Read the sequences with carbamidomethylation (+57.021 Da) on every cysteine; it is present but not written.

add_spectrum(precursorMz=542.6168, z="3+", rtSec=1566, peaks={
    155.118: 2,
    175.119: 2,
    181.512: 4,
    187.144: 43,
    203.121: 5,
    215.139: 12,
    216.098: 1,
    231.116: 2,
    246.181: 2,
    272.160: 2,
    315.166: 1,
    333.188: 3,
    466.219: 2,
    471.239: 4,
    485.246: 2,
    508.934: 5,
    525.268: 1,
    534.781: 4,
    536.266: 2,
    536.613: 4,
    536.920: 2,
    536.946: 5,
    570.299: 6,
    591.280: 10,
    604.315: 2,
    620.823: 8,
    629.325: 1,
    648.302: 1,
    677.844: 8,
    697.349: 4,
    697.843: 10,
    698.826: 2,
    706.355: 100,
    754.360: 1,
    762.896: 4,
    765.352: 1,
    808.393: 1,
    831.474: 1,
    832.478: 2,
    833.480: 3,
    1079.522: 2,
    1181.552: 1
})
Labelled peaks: 175.12 is y1, 187.14 is a2, 215.14 is b2, 216.10 is y4-NH3^2+, 272.16 is b3, 333.19 is y3, 471.24 is y13^3+, 485.25 is y8^2+, 508.93 is y14^3+, 534.78 is y9^2+, 536.61 is parent-H2O^3+, 536.95 is parent-NH3^3+, 570.30 is y10^2+, 604.32 is y5, 620.82 is y11^2+, 677.84 is y12^2+, 697.35 is y13-H2O^2+, 697.84 is y13-NH3^2+, 706.36 is y13^2+, 762.90 is y14^2+
Assignment: TLGNTAVHLDRDSAR
Reliability: near certain, 99%
Modified residues: none; Share of listed intensity explained: 82%; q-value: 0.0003; Measured neutral mass: 1624.829 Da

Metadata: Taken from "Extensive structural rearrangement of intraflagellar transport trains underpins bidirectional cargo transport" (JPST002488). The biological material was derived from Chlamydomonas reinhardtii. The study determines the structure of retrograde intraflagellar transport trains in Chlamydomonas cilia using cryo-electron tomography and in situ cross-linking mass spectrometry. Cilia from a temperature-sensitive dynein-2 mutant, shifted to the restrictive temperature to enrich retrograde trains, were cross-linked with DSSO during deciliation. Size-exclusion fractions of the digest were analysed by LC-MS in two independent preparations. The sample: strain: CC-4422 (dhc1b-3, mt+); genotype: dhc1b-3 temperature-sensitive dynein-2 heavy chain mutant; material: cilia; treatment: 34 °C for 10 hours, in situ DSSO cross-linking; medium: Tris-acetate-phosphate (TAP); extract: DSSO cross-linked peptides, size exclusion chromatography fraction; fraction: SEC B12. The sample was digested using trypsin. The peptides were measured on Orbitrap Eclipse.